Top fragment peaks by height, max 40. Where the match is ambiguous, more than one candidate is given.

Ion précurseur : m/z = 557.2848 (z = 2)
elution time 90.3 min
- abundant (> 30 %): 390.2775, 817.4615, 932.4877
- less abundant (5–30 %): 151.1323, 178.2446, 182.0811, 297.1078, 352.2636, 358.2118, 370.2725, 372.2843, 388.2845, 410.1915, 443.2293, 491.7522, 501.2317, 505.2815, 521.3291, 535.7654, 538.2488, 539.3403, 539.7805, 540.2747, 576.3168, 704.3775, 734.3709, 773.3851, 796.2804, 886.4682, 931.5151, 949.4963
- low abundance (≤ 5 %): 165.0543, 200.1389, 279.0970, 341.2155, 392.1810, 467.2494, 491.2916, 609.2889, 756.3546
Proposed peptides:
1. FPLFAQLDY (confidence 99%)
Molecular formula: C56H76N10O14
Calculated monoisotopic mass: 1112.5542 Da
Cleavages seen: 6 of 8
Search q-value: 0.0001
Taxon: Homo sapiens
Measured neutral mass: 1112.555 Da
Fragment ions:
b8 932.4877
b7 817.4615
b6 704.3775
y2 297.1078
y1 182.0811
b5 576.3168
y4 538.2488
y3 410.1915
b4 505.2815
b3 358.2118
y2-H2O 279.0970
y5 609.2889
y6 756.3546
y3-H2O 392.1810

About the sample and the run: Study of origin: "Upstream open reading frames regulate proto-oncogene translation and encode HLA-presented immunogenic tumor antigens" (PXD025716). This sample is of Homo sapiens origin. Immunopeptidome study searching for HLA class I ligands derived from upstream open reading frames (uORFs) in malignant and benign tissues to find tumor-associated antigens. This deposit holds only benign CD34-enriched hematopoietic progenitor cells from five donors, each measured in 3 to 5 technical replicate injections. Keep in mind that nobody digested this sample with a protease before measuring it. Precursors were fragmented using CID.